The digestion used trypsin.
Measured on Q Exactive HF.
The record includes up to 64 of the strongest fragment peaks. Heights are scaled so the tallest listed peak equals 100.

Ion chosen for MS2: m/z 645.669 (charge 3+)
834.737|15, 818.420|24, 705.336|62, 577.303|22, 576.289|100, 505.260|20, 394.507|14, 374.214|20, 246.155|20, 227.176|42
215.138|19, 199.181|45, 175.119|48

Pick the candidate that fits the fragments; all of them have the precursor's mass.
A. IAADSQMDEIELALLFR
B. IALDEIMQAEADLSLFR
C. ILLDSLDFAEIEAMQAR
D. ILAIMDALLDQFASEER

Candidate C. b and y ions matched to peaks: 1 for A, 1 for B, 8 for C and 2 for D.

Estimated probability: 99%
Peak labels: 175.119: y1 +R, 246.155: y2 +A, 374.214: y3 +Q, 505.260: y4 +M, 576.289: y5 +A, 705.336: y6 +E, 818.420: y7 +I, 227.176: b2 +IL, 199.181: a2